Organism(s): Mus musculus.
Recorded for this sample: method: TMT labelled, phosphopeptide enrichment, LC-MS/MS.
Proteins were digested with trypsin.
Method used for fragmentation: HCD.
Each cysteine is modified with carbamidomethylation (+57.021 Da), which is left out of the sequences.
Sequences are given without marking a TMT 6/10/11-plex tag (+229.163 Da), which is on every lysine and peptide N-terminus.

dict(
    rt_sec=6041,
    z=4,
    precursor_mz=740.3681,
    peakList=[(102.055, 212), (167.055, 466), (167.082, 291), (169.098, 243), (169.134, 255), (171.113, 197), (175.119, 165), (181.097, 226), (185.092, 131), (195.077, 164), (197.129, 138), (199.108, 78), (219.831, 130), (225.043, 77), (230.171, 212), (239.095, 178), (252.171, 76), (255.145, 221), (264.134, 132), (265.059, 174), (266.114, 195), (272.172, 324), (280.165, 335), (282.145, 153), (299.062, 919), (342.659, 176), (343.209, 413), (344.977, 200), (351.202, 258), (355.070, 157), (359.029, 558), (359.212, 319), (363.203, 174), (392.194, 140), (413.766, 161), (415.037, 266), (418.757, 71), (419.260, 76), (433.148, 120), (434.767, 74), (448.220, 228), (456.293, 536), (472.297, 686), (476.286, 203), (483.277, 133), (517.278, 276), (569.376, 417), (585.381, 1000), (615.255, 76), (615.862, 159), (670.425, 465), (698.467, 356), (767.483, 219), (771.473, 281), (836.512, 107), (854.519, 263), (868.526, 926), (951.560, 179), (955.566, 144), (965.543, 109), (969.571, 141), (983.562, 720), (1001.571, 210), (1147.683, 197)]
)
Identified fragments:
175.119 → y1 +R
272.172 → y2 +P
343.209 → y3 +A
456.293 → y4 +I
569.376 → y5 +L
670.425 → y6 +T
771.473 → y7 +T
868.526 → y8 +P
434.767 → y8²⁺
359.212 → b1 +E
472.297 → b2 +L
585.381 → b3 +I
698.467 → b4 +L
1001.571 → b7 +SSE
255.145 → y2-NH3
951.560 → y9-H3PO4
476.286 → y9-H3PO4²⁺
1147.683 → y11-H3PO4
767.483 → b5-H2O
854.519 → b6-H2O
983.562 → b7-H2O
169.098 → internal PA
169.134 → internal PV-CO
171.113 → internal AV
181.097 → internal PT-H2O
197.129 → internal PV
199.108 → internal PT
265.059 → internal PS(ph)
433.148 → internal PS(ph)PA
102.055 → immonium E
230.171 → intact tag
Best candidate: ELILSSEPS(ph)PAVT(ph)PVT(ph)PTTLIAPR [medium]; ELILS(ph)SEPS(ph)PAVTPVT(ph)PTTLIAPR [very low]
Observed mass: 2957.443 Da